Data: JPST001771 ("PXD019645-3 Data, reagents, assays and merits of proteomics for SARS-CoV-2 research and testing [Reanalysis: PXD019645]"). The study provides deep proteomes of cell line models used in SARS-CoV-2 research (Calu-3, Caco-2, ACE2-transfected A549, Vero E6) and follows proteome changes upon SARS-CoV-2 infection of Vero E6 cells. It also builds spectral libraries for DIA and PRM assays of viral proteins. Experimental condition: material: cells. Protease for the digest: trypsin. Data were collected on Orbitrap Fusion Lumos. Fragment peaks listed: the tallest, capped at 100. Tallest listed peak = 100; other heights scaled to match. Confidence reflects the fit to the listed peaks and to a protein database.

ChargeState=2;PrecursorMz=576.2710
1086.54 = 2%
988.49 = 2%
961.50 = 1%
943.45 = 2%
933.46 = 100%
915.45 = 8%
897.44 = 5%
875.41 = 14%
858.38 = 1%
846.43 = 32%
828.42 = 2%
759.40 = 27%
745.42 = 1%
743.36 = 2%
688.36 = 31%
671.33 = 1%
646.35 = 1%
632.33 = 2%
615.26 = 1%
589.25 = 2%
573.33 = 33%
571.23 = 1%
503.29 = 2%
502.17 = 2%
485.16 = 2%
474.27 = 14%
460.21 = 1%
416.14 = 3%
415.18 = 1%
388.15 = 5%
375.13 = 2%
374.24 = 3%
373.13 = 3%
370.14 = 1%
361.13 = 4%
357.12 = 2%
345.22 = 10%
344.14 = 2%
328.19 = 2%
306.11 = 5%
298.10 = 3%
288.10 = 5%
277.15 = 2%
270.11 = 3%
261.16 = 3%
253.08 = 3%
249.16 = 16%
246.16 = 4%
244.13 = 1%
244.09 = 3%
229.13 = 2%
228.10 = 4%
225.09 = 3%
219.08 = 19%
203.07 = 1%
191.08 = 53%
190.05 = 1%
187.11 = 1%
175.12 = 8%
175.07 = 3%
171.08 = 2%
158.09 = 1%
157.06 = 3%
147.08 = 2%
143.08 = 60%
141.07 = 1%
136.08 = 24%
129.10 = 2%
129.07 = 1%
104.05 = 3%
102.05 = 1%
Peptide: SMSSADVEVAR [0.99]
Formula: C45H78N14O19S | Mass error: -1.2 ppm | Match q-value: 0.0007 | Neutral mass: 1150.527 Da
Ion assignments:
175.12,y1
246.16,y2
345.22,y3
474.27,y4
573.33,y5
688.36,y6
759.40,y7
846.43,y8
933.46,y9
219.08,b2
306.11,b3
158.09,y1-17
229.13,y2-17
328.19,y3-17
671.33,y6-17
828.42,y8-18
915.45,y9-18
288.10,b3-18
375.13,b4-18
191.08,a2
147.08,int(SS-28)
157.06,int(SS-18)
175.07,int(SS)
344.14,int(DVE)
361.13,int(SSAD)
415.18,int(ADVE)
102.05,imm. E
104.05,imm. M